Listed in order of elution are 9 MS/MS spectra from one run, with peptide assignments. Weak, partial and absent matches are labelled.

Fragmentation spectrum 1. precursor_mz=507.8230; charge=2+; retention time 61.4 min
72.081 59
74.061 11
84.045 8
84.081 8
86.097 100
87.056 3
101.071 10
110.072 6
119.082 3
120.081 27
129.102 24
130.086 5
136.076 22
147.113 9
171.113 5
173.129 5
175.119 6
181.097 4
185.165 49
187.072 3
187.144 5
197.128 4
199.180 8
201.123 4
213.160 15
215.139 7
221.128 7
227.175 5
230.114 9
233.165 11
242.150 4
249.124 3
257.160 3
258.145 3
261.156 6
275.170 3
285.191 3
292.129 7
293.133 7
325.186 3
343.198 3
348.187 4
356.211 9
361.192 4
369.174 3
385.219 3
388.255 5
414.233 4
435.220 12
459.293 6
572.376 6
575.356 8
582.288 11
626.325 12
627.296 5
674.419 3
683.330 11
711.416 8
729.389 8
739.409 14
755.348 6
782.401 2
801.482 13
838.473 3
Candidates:
  VITQIALQK as its M+1 isotope | high, 95%
Source protein: Uncharacterized protein (NEMVEDRAFT_v1g238016, A7RG57)
What each peak is:
y1	147.113
y2	275.170
y3	388.255
y4	459.293
y5	572.376
y7	801.482
b2	213.160
y1-H2O	129.102
y1-NH3	130.086
y2-H2O	257.160
y2-NH3	258.145
a2	185.165
int(IT-CO)	187.144
int(IT-H2O)	197.128
int(IT)	215.139
int(TQ)	230.114
int(QI)	242.150
int(ITQ-H2O)	325.186
int(ITQ)	343.198
int(TQIA)	414.233
imm V	72.081
imm T	74.061
imm Q-NH3	84.045
imm K-NH3	84.081
imm L/I	86.097
imm Q	101.071

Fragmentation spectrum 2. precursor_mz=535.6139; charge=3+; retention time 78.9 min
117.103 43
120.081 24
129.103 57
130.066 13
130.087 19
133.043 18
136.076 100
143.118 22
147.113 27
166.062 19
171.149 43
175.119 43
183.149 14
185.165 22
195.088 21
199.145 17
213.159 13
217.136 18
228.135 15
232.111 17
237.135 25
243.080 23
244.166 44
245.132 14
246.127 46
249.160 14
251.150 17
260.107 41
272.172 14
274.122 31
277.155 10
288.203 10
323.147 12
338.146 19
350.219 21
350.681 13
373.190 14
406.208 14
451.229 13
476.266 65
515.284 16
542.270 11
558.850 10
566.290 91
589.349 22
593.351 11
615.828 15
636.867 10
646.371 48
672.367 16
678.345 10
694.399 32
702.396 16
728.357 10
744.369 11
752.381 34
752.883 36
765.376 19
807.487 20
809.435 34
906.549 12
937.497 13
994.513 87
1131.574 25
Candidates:
  VC[+57.0215]IVHGQYGLGMIR as its M+2 isotope | very high, 99%
Source protein: CAF17 C-terminal domain-containing protein (NEMVEDRAFT_v1g205704, A7S2C9)
What each peak is:
y1	175.119
y2	288.203
y4	476.266
y5	589.349
y6	646.371
y7	809.435
y8	937.497
y9	994.513
y10	1131.574
y10++	566.290
y11++	615.828
y12++	672.367
y13++	752.381
b2	260.107
b3	373.190
a2	232.111
int(IV-CO)	185.165
int(HG)	195.088
int(IV)	213.159
int(MI-CO)	217.136
int(GLG)	228.135
int(VH)	237.135
int(MI)	245.132
int(C[+57.0215]I-CO)	246.127
int(C[+57.0215]I)	274.122
int(HGQ)	323.147
int(IVH)	350.219
imm C(cam)	133.043
imm Y	136.076
y13++ isotope	752.883

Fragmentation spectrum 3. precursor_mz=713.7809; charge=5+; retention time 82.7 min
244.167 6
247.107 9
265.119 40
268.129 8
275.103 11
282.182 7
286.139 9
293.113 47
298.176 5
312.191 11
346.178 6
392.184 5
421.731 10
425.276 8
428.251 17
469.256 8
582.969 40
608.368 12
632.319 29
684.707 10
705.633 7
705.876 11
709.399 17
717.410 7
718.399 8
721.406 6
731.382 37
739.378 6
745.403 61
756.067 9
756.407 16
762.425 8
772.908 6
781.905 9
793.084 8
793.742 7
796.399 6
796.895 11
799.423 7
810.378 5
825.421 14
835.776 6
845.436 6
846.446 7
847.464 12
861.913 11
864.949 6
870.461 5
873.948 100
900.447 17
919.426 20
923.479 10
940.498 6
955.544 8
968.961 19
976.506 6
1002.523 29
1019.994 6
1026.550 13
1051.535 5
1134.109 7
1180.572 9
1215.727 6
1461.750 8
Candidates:
  HAFLYLPISQQDVTEQGIHGNPPALKPHTAVGK as its M+1 isotope | high, 85%
  anything else | very low, 15%
Source protein: Suppressor of Ty 6 homolog (NEMVEDRAFT_v1g192816, A7SRR7)
What each peak is:
y7	709.399
y12	1215.727
y12++	608.368
y15++	762.425
y20++	1026.550
y20+++	684.707
y22+++	756.067
y25+++	870.461
y27+++	940.498
b4	469.256
b5	632.319
b6	745.403
b7++	421.731
b8	955.544
a6	717.410
int(PAL)	282.182
int(PIS)	298.176
y22+++ isotope	756.407

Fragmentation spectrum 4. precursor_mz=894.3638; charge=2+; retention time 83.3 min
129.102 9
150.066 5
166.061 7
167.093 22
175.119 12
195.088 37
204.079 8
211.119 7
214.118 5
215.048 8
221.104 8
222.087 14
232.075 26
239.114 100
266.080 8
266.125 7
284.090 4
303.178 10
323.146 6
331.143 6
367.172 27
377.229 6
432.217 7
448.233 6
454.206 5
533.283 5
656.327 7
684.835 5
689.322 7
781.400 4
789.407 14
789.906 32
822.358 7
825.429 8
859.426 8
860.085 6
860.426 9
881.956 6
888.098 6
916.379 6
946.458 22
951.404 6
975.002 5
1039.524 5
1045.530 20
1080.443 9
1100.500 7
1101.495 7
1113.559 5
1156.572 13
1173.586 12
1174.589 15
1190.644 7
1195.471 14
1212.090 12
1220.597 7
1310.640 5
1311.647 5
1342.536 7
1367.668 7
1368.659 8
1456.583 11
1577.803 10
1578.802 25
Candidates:
  AC[+57.0215]VNFDEENMEC[+57.0215]LR as its M+1 isotope | very high, 99%
Source protein: JmjC domain-containing protein (NEMVEDRAFT_v1g242274, A7S1Y1)
What each peak is:
y1	175.119
y3	448.233
y6	822.358
y7	951.404
y8	1080.443
y9	1195.471
y10	1342.536
y11	1456.583
b2	232.075
b3	331.143
a2	204.079

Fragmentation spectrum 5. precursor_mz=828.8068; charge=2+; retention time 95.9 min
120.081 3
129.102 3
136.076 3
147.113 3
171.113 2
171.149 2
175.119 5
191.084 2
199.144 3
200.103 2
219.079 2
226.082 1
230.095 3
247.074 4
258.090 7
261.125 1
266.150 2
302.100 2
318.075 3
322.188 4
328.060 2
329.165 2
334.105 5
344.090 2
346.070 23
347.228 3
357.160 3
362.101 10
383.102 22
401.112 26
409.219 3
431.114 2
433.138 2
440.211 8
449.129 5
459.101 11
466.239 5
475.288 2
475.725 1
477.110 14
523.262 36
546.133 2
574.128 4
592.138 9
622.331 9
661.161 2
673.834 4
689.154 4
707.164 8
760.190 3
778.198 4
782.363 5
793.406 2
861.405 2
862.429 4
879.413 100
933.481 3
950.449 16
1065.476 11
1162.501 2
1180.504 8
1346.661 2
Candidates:
  C[+39.9949]DSMDDAPC[+57.0215]VGGSFR | moderate, 70%
  anything else | very low, 30%
What each peak is:
y1	175.119
y2	322.188
y3	409.219
y4	466.239
y5	523.262
y6	622.331
y7	782.363
y8	879.413
y8++	440.211
y9	950.449
y9++	475.725
y10	1065.476
y11	1180.504
b3	346.070
b4	477.110
b5	592.138
b6	707.164
b7	778.198
y8-H2O	861.405
y11-H2O	1162.501
b3-H2O	328.060
b4-H2O	459.101
b5-H2O	574.128
b6-H2O	689.154
b7-H2O	760.190
a3	318.075
int(SM-CO)	191.084
int(SM)	219.079
int(PC[+57.0215]-CO)	230.095
int(MD)	247.074
int(PC[+57.0215])	258.090
int(DDA)	302.100
int(DSM)	334.105
int(PC[+57.0215]V)	357.160
int(MDD)	362.101
int(MDDA)	433.138
imm F	120.081

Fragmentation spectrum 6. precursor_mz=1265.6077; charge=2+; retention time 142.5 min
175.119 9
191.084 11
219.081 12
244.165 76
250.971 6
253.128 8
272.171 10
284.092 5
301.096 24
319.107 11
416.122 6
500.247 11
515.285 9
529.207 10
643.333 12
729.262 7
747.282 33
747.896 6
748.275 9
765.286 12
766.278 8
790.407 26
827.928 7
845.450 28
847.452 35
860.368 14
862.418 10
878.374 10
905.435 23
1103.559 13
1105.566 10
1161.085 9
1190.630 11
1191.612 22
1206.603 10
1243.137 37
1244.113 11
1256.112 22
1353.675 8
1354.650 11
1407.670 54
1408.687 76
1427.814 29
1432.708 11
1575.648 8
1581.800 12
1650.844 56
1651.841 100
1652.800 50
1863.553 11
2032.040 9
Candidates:
  SMLDC[+57.0215]GTLPSLFTTVDFGAGVDPK as its M+2 isotope | high, 90%
Source protein: Beta-galactosidase (NEMVEDRAFT_v1g161675, A7RQV8)
What each peak is:
y2	244.165
y5	515.285
y7	643.333
y8	790.407
y9	905.435
y11	1105.566
y12	1206.603
y13	1353.675
y16	1650.844
b2	219.081
b7	765.286
b8	878.374
b7-H2O	747.282
b8-H2O	860.368
a2	191.084
prec-NH3++	1256.112
int(C[+57.0215]GT-H2O)	301.096
int(C[+57.0215]GT)	319.107
y16 isotope	1651.841

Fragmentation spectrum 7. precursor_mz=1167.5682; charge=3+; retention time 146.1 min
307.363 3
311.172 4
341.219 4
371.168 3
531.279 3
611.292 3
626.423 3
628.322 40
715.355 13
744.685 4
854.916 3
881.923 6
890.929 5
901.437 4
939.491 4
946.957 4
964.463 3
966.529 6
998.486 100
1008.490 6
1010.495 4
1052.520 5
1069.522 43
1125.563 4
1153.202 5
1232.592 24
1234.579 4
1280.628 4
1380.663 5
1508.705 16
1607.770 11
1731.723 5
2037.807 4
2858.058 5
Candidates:
  GPALDDELKENPN[+0.9840]VTWIVEFYAPWSPPC[+57.0215]VR | low, 45%
  GPALDDELKEN[+0.9840]PNVTWIVEFYAPWSPPC[+57.0215]VR | very low, 30%
  GPALDDELKENPNVTWIVEFYAPWSPPC[+57.0215]VR as its M+1 isotope | very low, 10%
Source protein: Thioredoxin domain-containing protein (NEMVEDRAFT_v1g236721, A7RXF6)
What each peak is under the best match:
y4	531.279
y5	628.322
y6	715.355
y7	901.437
y8	998.486
y9	1069.522
y10	1232.592
y12	1508.705
y13	1607.770
b9	939.491
b16++	890.929
y5-NH3	611.292
b16-H2O++	881.923
b19-H2O++	1052.520

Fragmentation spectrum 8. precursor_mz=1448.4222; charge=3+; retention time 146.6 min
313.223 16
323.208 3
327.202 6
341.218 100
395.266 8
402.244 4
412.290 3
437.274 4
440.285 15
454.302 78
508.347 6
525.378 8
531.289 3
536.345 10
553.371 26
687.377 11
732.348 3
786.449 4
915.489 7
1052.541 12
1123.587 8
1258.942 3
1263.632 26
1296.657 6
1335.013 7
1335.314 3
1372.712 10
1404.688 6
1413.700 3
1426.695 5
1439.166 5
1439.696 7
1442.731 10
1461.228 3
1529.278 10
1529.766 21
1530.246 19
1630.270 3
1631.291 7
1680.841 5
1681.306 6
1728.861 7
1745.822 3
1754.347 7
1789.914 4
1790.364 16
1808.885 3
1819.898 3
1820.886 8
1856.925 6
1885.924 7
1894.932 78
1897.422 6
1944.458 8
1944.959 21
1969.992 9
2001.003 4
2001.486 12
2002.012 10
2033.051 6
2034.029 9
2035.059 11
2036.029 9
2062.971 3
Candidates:
  NLLLVPIAFTSDHIETLHELDIEYAQELAHEVGVENIR as its M+2 isotope | moderate, 80%
  NLLLVPIAFTSDHIETLHELDIEYAQ[+0.9840]ELAHEVGVENIR as its M+1 isotope | very low, 5%
Source protein: Ferrochelatase (NEMVEDRAFT_v1g186132, A7S629)
What each peak is under the best match:
y3	402.244
y4	531.289
y6	687.377
y7	786.449
y8	915.489
y9	1052.541
y10	1123.587
y16	1856.925
y17	1969.992
y26++	1529.278
y28++	1630.270
y29++	1680.841
y30++	1754.347
y33++	1894.932
y34++	1944.458
y35++	2001.003
b3	341.218
b4	454.302
b5	553.371
y30-NH3++	1745.822
y33-H2O++	1885.924
b3-H2O	323.208
b4-NH3	437.274
b5-NH3	536.345
a3	313.223
a5	525.378
y34++ isotope	1944.959

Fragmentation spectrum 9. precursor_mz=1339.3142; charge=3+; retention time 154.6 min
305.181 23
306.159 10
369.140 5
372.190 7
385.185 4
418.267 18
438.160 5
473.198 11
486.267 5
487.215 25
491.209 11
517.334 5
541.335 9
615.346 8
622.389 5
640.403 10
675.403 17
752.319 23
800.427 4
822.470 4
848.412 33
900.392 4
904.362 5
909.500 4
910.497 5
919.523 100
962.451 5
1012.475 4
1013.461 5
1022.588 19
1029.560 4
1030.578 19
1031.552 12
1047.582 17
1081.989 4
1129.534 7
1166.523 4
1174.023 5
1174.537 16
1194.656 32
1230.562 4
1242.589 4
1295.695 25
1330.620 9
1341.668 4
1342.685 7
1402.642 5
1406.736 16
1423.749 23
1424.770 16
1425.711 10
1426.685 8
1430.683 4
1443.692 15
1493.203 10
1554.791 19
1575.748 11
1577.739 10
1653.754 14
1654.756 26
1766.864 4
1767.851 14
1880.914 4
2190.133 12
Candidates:
  EGPDGSNLFIYHLPQEFTDADLMQTFQPFGTVISAK as its M+2 isotope | high, 90%
What each peak is:
y3	305.181
y4	418.267
y5	517.334
y7	675.403
y8	822.470
y9	919.523
y10	1047.582
y11	1194.656
y12	1295.695
y13	1423.749
y14	1554.791
y24++	1342.685
b12	1330.620
b13	1443.692
b21++	1174.023
b22++	1230.562
y10-H2O	1029.560
y13-NH3	1406.736
b5-H2O	438.160
b8-H2O	752.319
b10-H2O	1012.475
b10-NH3	1013.461
b13-NH3	1426.685
int(GSNL)	372.190
int(PFGTVI)	615.346

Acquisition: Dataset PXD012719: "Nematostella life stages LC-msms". Sample from Nematostella vectensis. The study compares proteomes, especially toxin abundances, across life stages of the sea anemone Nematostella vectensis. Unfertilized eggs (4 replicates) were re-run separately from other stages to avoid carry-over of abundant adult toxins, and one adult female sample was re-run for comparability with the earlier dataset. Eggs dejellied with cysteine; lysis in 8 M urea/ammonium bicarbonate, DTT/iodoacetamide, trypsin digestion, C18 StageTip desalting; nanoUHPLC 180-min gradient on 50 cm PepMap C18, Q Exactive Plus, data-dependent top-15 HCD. Enzymatic digestion was performed using trypsin. Tandem mass spectra were obtained by HCD.